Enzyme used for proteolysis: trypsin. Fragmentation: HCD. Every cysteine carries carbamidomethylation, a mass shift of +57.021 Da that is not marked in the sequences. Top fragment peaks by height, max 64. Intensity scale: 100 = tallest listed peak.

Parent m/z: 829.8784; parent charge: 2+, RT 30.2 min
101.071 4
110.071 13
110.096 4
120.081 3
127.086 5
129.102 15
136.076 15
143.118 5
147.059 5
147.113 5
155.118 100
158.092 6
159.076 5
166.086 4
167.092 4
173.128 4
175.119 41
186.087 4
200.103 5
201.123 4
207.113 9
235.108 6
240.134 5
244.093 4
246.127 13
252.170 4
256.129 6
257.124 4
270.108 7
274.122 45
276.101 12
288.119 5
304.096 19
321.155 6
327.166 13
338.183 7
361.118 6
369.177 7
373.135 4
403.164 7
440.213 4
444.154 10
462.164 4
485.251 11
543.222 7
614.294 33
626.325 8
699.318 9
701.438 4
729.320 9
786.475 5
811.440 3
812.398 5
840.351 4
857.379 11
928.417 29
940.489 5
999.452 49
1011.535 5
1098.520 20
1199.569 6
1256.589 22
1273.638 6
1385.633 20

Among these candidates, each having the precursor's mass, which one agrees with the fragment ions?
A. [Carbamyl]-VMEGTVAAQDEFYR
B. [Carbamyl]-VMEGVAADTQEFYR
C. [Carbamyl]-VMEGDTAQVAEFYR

A, that is, [Carbamyl]-VMEGTVAAQDEFYR.

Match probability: 99%
Ions assigned: 101.071 imm(Q), 120.081 imm(F), 136.076 imm(Y), 158.092 y1-17, 159.076 internal GT, 173.128 internal TV-28, 175.119 y1, 200.103 internal AQ, 201.123 internal TV, 244.093 internal QD, 246.127 a2, 270.108 internal EGT-18, 274.122 b2, 288.119 internal EGT, 321.155 y2-17, 338.183 y2, 373.135 internal QDE, 403.164 b3, 485.251 y3, 543.222 b5-18, 614.294 y4, 729.320 y5, 840.351 y6-17, 857.379 y6, 928.417 y7, 999.452 y8, 1098.520 y9, 1199.569 y10, 1256.589 y11, 1385.633 y12